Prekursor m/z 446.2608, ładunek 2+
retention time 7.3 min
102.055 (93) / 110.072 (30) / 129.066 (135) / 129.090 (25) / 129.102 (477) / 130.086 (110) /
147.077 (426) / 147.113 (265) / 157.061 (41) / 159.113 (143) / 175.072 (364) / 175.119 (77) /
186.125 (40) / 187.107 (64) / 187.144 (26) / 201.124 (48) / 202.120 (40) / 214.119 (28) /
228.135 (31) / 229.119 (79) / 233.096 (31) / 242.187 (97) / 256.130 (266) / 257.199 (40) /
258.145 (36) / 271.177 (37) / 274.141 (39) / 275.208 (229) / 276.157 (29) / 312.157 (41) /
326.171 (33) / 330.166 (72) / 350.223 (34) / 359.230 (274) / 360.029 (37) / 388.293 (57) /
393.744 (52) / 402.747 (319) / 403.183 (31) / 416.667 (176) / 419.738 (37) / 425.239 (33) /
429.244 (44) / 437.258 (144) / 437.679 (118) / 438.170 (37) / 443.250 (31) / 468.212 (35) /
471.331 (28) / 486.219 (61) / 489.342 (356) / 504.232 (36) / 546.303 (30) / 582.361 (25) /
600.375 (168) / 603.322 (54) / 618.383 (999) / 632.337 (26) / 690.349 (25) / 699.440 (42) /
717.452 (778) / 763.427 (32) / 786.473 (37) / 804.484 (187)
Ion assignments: 618.38 = y5; 717.45 = y6; 129.10 = y1-H2O; 147.08 = a2; 175.07 = b2; 489.34 = y4; 402.75 = y7++; 359.23 = y6++; 256.13 = b3-H2O; 147.11 = y1; 275.21 = y2; 804.48 = y7; 600.38 = y5-H2O; 437.26 = parent-H2O++; 159.11 = int(SV-CO); 130.09 = y1-NH3; 242.19 = int(IK); 102.06 = Imm-E; 229.12 = int(VE); 330.17 = int(VET); 187.11 = int(SV); 486.22 = b5-H2O; 388.29 = y3; 393.74 = y7-H2O++; 201.12 = int(VE-CO); 699.44 = y6-H2O; 157.06 = b2-H2O; 312.16 = int(VET-H2O); 257.20 = y2-H2O; 274.14 = b3; 786.47 = y7-H2O; 504.23 = b5; 350.22 = y6-H2O++; 403.18 = b4; 443.25 = int(VETI); 471.33 = y4-H2O
Leading candidate: SSVETIKK (very strong)
Calculated monoisotopic mass: 890.5073 Da | Intensity explained: 83% | Bonds covered: 7 of 7 | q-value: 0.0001 | Observed mass: 890.507 Da

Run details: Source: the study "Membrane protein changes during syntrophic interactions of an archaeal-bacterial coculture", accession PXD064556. Species listed for the study: Nitratidesulfovibrio vulgaris str. Hildenborough and Methanococcus maripaludis S2. The sample: treatment: monoculture; material: whole cells; medium: CCMA medium, anaerobic, 37 °C; time: stationary phase. The protease used was trypsin. Recorded with HCD fragmentation (instrument: Orbitrap Exploris 480).